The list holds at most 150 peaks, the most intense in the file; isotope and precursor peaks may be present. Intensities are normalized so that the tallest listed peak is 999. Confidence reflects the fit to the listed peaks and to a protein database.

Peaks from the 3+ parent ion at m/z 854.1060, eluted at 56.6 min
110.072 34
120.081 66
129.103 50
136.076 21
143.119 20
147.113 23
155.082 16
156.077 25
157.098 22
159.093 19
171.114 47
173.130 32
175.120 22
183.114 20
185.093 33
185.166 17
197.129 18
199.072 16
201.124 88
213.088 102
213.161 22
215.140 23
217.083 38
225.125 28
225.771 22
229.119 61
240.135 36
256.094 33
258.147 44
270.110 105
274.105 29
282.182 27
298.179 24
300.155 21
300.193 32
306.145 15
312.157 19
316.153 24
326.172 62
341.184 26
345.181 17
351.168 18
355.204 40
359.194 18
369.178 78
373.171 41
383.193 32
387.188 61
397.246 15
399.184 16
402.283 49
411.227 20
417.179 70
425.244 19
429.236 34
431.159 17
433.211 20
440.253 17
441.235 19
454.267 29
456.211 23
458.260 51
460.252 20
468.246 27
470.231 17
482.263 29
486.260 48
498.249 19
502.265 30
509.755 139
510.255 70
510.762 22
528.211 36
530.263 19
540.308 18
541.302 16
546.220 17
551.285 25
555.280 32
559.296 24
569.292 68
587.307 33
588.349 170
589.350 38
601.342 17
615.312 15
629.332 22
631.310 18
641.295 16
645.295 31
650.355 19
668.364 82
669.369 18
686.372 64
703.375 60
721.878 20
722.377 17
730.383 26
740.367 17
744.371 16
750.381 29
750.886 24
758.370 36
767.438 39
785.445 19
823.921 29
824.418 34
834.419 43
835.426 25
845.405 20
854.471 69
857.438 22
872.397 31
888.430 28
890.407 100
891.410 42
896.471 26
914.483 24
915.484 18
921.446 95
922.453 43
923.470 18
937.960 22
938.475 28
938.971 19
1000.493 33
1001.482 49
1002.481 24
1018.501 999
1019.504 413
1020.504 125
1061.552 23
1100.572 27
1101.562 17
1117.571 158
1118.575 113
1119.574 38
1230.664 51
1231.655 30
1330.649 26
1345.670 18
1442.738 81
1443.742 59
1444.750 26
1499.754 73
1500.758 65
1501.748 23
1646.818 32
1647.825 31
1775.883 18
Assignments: 1018.501: y9 | 1019.504: y9 isotope | 588.349: y5 | 1117.571: y10 | 509.755: y9++ | 1020.504: y9 2nd isotope | 1118.575: y10 isotope | 270.110: internal GPD | 213.088: internal PD | 921.446: y8 | 201.124: internal VT | 668.364: b7-H2O | 1442.738: y13 | 369.178: b4-H2O | 1499.754: y14 | 417.179: internal FGPD | 510.255: y9++ isotope | 569.292: b6-H2O | 120.081: F immonium | 1500.758: y14 isotope | 686.372: b7 | 326.172: internal PDI | 387.188: b4 | 229.119: internal EV | 703.375: y6 | 1443.742: y13 isotope | 1230.664: y11 | 458.260: a5 | 129.103: y1-H2O | 1001.482: y9-NH3 | 402.283: y3 | 486.260: b5 | 171.114: b2 | 258.147: b3 | 834.419: y7 | 922.453: y8 isotope | 373.171: internal GSEV | 767.438: b8-H2O | 1119.574: y10 2nd isotope | 589.350: y5 isotope | 217.083: internal SE | 240.135: b3-H2O | 824.418: y15++ isotope | 429.236: internal EVTV | 256.094: internal GSE-H2O | 587.307: b6 | 185.093: internal PS | 1000.493: y9-H2O | 383.193: internal GPDI | 1646.818: y15 | 300.193: internal VTV | 173.130: internal VT-CO | 1647.825: y15 isotope | 750.381: y14++ | 274.105: internal GSE | 823.921: y15++ | 888.430: y16++ | 468.246: b5-H2O | 282.182: internal VTV-H2O | 1100.572: b11-H2O | 1330.649: b13 | 1444.750: y13 2nd isotope | 896.471: b9-H2O | 835.426: y7 isotope | 559.296: y10++ | 914.483: b9 | 1002.481: y9-NH3 isotope | 316.153: internal SEV | 750.886: y14++ isotope | 147.113: y1 | 1061.552: b10 | 157.098: internal PS-CO | 213.161: internal IV | 937.960: y17++ | 721.878: y13++ | 183.114: internal VT-H2O | 433.211: internal VEFG | 143.119: a2 | 785.445: b8 | 425.244: internal PDIV | 197.129: internal VP | 1345.670: y12 | 669.369: b7-H2O isotope | 1775.883: y16 | 915.484: b9 isotope | 359.194: a4 | 185.166: internal IV-CO | 431.159: internal PSMD | 722.377: y13++ isotope | 199.072: internal SE-H2O | 155.082: internal GP | 397.246: internal IVPS
Call: LGSEVTVVEFGPDIVPSMDGEVRK
Reliability: 90%
Mods: none | Elemental formula: C112H182N28O38S | Theoretical neutral mass: 2559.2891 Da | Mass error: +2.8 ppm | Explained intensity: 79% | Neutral mass: 2559.296 Da | Stretches of unproven order: L1-G2, G20-E21, V22-R23

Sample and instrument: The proteins underwent trypsin digestion. The data were collected using HCD fragmentation.